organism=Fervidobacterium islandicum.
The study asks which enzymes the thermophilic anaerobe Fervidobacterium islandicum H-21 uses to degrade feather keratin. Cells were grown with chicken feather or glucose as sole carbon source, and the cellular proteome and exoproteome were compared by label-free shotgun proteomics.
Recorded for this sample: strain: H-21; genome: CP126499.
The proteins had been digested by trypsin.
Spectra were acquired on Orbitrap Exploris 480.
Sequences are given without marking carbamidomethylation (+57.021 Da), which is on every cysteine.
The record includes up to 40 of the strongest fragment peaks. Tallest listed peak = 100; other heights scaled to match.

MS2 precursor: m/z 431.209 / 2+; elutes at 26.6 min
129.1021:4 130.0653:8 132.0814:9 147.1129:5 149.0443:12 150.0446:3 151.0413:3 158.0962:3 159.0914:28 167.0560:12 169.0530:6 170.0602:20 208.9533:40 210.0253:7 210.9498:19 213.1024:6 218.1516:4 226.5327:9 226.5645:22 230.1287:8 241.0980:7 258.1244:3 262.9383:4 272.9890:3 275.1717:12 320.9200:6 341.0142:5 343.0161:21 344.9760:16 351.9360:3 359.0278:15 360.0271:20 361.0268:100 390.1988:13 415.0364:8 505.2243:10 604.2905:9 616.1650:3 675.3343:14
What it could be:
* WAVDN(deam)GAK - 99%
Modifications: deamidation on N5; Formula: C38H56N10O13; Calculated mass: 860.4028 Da; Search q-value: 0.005; Protein match: S8 family serine peptidase (NA23_05775, A0AAI8CLQ9); Position in protein: 243-250; Protein's organism: Fervidobacterium islandicum; Precursor neutral mass: 860.403 Da
Interpreted peaks: y1-H2O 129.10 | y1 147.11 | imm. W 159.09 | y2 218.15 | a2 230.13 | b2 258.12 | y3 275.17 | y4 390.20 | y5 505.22 | y6 604.29 | y7 675.33